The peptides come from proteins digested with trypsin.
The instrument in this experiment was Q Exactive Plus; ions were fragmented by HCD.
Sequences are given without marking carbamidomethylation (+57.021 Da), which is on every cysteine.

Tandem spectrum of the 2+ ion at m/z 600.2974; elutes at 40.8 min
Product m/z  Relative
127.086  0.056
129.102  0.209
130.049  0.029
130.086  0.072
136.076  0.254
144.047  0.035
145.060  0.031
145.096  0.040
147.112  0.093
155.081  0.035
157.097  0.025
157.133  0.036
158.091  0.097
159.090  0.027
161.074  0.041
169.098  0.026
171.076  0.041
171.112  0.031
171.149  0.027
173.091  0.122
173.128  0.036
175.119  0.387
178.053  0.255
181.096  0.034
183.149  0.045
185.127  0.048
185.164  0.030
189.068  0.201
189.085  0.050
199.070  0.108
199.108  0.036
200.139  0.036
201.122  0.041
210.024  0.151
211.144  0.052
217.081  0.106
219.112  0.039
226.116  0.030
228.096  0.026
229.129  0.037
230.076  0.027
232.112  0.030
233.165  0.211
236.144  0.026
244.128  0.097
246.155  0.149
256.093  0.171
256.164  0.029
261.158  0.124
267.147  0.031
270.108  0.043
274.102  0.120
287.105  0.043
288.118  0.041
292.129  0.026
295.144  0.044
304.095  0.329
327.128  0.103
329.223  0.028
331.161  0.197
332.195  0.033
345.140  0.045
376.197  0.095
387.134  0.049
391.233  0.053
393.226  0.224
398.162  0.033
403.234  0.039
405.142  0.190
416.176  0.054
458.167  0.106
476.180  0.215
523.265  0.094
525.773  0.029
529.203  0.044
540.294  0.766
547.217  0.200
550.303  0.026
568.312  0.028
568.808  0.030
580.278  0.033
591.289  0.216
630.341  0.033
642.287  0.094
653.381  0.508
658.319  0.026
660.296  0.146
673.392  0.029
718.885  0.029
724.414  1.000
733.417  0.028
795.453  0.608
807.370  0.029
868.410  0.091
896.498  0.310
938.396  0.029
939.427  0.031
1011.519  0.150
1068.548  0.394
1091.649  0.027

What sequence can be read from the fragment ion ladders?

The precursor at m/z 600.2974, charge 2+, has a neutral mass of 1198.580 Da.

From the C-terminus, the y series, with water plus one proton (19.018) as its origin:
y1 175.119: +156.101 = R
y2 246.155: +71.036 = A
y3 393.226: +147.071 = F
y4 540.294: +147.068 = F
y5 653.381: +113.087 = L/I
y6 724.414: +71.033 = A
y7 795.453: +71.039 = A
y8 896.498: +101.045 = T
y9 1011.519: +115.021 = D
y10 1068.548: +57.029 = G
Beyond the last y ion, up to the whole peptide (MH+): 131.04 = M

b ladder, read from the N-terminal end, beginning with a proton (1.007):
b2 189.068: +188.061 = possibly G + M, or S + T
b3 304.095: +115.027 = D
b4 405.142: +101.047 = T
b5 476.180: +71.038 = A
b6 547.217: +71.037 = A
b7 660.296: +113.079 = L/I
b8 807.370: +147.074 = F
From the last b ion up to MH+ less water: 374.21 = an unassigned stretch

MGDTAAIFFAR is the matched peptide, and its calculated mass is 1198.580 Da. The ladders do not distinguish L from I.

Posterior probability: 0.99
Ion assignments:
- int(TA-CO), 145.096
- int(TA-H2O), 155.081
- int(AI-CO), 157.133
- y(1)-NH3+, 158.091
- a(2)+, 161.074
- int(TA), 173.091
- y(1)+, 175.119
- int(AI), 185.127
- b(2)+, 189.068
- int(DT-CO), 189.085
- int(DT-H2O), 199.070
- int(DT), 217.081
- int(FA), 219.112
- int(TAA-H2O), 226.116
- y(2)-NH3+, 229.129
- int(IF-CO), 233.165
- int(TAA), 244.128
- y(2)+, 246.155
- int(GDT-H2O), 256.093
- int(AAI), 256.164
- int(IF), 261.158
- int(FF-CO), 267.147
- int(DTA-H2O), 270.108
- int(GDT), 274.102
- int(DTA), 288.118
- int(FF), 295.144
- b(3)+, 304.095
- int(AIF), 332.195
- int(GDTA), 345.140
- y(3)-NH3+, 376.197
- b(4)-H2O+, 387.134
- y(3)+, 393.226
- int(AAIF), 403.234
- b(4)+, 405.142
- b(5)-H2O+, 458.167
- b(5)+, 476.180
- y(4)-NH3+, 523.265
- y(10)-H2O++, 525.773
- b(6)-H2O+, 529.203
- y(4)+, 540.294
- b(6)+, 547.217
- prec-H2O++, 591.289
- b(7)-H2O+, 642.287
- y(5)+, 653.381
- b(7)+, 660.296
- y(6)+, 724.414
- y(7)+, 795.453
- b(8)+, 807.370
- y(8)+, 896.498
- y(9)+, 1011.519
- y(10)+, 1068.548